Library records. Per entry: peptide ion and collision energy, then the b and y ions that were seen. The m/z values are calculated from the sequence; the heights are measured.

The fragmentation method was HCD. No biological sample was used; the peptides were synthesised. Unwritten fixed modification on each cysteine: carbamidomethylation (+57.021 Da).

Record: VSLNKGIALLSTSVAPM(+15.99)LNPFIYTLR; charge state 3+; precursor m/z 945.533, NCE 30
175.119 ... 105 y1
187.108 ... 75 b2
288.203 ... 49 y2
389.251 ... 107 y3
392.240 ... 37 b8^2
414.235 ... 38 b4
448.782 ... 114 b9^2
455.263 ... 50 y7^2
505.324 ... 204 b10^2
542.330 ... 69 b5
548.840 ... 183 b11^2
552.314 ... 336 y4
568.827 ... 18 y9^2
599.351 ... 49 b6
599.364 ... 49 b12^2
642.344 ... 16 y10^2
665.398 ... 94 y5
690.871 ... 844 y11^2
712.435 ... 213 b7
726.389 ... 170 y12^2
783.472 ... 211 b8
812.466 ... 65 y6
819.440 ... 20 y14^2
896.556 ... 411 b9
909.519 ... 986 y7
913.479 ... 14 y16^2
1009.640 ... 280 b10
1023.562 ... 426 y8
1096.672 ... 94 b11
1136.646 ... 278 y9
1197.720 ... 39 b12
1283.682 ... 59 y10
1284.752 ... 64 b13
1380.734 ... 1000 y11
1451.771 ... 227 y12
1454.858 ... 133 b15
1550.840 ... 19 y13

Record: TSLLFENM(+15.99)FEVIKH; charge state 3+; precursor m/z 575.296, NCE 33
156.077 ... 1000 y1
189.087 ... 392 b2
302.171 ... 169 b3
386.721 ... 13 y6^2
397.256 ... 146 y3
415.255 ... 49 b4
460.239 ... 44 y7^2
496.324 ... 121 y4
517.260 ... 156 y8^2
581.782 ... 135 y9^2
625.367 ... 113 y5
655.316 ... 463 y10^2
691.366 ... 9 b6
711.858 ... 205 y11^2
768.400 ... 47 y12^2
772.435 ... 150 y6
811.916 ... 18 y13^2
919.471 ... 42 y7
1033.514 ... 109 y8
1162.556 ... 90 y9
1309.625 ... 54 y10

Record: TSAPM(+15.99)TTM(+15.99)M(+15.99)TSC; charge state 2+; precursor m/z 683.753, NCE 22
179.048 ... 1000 y1
189.087 ... 47 b2
260.124 ... 160 b3
266.081 ... 812 y2
357.177 ... 21 b4
367.128 ... 233 y3
504.212 ... 494 b5
514.164 ... 239 y4
605.260 ... 192 b6
661.199 ... 669 y5
706.308 ... 279 b7
762.247 ... 327 y6
853.343 ... 158 b8
863.294 ... 465 y7
1000.378 ... 182 b9
1010.330 ... 21 y8
1101.426 ... 346 b10
1107.383 ... 497 y9
1178.420 ... 18 y10
1188.458 ... 383 b11

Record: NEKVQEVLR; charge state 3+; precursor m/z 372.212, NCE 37
175.119 ... 784 y1
194.139 ... 9 y3^2
244.093 ... 19 b2
288.203 ... 1000 y2
372.188 ... 12 b3
387.271 ... 494 y3
471.256 ... 16 b4
516.314 ... 323 y4
644.373 ... 224 y5
743.441 ... 180 y6